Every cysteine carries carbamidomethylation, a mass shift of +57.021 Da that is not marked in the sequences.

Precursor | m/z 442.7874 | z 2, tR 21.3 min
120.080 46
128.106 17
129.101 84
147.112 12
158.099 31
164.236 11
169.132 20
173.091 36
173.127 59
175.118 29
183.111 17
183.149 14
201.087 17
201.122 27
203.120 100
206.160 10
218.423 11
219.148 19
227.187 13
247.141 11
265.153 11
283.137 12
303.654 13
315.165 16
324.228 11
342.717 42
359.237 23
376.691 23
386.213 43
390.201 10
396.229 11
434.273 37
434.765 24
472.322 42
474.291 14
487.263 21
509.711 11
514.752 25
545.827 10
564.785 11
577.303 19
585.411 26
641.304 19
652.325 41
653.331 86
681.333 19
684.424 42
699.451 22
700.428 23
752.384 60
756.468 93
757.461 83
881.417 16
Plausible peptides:
  KGNLIALR - 0.90
  KGNLLALR - 0.05
These differ only by I and L, which have the same mass.
Modified residues: none; Formula: C39H73N13O10; Theoretical neutral mass: 883.5603 Da; Cleavages seen: 6 of 7; Neutral mass: 883.560 Da; Residues the ladder does not order: A6-L7
Explained peaks (first sequence):
y1 175.118
y3 359.237
y4 472.322
y5 585.411
y6 699.451
y7 756.468
b3-NH3 283.137
b4-NH3 396.229
p-NH3 2+ 434.273

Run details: Digestion was done with trypsin. Mass spectrometer Orbitrap Exploris 480, fragmentation HCD.